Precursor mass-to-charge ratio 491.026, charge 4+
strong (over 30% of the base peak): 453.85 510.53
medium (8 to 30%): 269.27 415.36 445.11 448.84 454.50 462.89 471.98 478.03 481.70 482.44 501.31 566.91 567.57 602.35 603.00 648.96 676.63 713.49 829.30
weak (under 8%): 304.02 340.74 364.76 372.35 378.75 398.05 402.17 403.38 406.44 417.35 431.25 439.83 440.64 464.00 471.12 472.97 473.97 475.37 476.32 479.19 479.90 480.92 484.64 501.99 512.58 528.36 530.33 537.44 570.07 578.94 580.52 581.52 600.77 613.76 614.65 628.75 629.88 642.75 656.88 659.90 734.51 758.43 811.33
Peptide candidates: {"QSSINLDALLTPAQKPHK": 0.90}
Mods: none
Molecular formula: C86H145N25O27
Calculated mass: 1960.0742 Da
Cleavages seen: 5 of 17
Order taken from the database: Q1-N5, L6-D7, T11-K18
Peak annotations: b(8)^2 (415.36), y(8)^2 (453.85), b(9)-H2O^2 (462.89), b(9)^2 (471.98), y(13)^3 (478.03), y(9)-H2O^2 (501.31), y(9)^2 (510.53), b(5) (530.33), y(10)^2 (566.91), y(11)^2 (602.35), b(7) (758.43), b(8) (829.30)

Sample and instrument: Organisms in this study: Bathymodiolus thermophilus and Bathymodiolus azoricus. Conditions of this sample: material: gill tissue. Proteins were cut into peptides with trypsin. Fragment masses are of low resolution, good to about 0.5 m/z.